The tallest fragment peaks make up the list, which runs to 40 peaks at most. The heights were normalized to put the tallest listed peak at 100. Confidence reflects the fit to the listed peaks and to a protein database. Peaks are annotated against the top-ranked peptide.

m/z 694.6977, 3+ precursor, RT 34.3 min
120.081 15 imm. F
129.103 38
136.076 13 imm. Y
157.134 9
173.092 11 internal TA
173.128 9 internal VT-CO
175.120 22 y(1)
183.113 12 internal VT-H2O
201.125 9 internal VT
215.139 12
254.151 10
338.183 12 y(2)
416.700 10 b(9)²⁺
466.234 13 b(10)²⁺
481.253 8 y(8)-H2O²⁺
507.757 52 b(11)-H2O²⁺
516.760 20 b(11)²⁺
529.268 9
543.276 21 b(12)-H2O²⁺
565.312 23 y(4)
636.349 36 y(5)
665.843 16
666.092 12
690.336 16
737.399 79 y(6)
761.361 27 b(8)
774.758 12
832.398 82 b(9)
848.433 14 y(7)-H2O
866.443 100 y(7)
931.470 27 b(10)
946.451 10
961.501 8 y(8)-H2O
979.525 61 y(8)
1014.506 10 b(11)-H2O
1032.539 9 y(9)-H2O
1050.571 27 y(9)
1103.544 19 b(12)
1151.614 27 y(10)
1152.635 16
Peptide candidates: {"AGNKGFDAAVTAIETANLYR": 0.99}
Modified residues: none; Chemical formula: C91H144N26O30; Precursor mass error: +8.2 ppm; Matched intensity: 83%; Backbone bonds with an ion: 11 of 19; Protein match: 6,7-dimethyl-8-ribityllumazine synthase (ribH, A0A8S0WZ77); Observed mass: 2081.071 Da; Order taken from the database: A1-A8, N17-L18

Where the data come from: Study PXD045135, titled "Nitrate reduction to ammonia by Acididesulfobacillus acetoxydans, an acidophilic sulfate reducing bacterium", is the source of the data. Origin (species): Acididesulfobacillus acetoxydans. The sample: strain: DSM 29876; material: cells; medium: anoxic basal medium with glycerol and yeast extract; time: mid-exponential phase; treatment: sulfate as electron acceptor (20 mM sulfate). Digestion: trypsin. Recorded with HCD fragmentation (instrument: Orbitrap Exploris 480).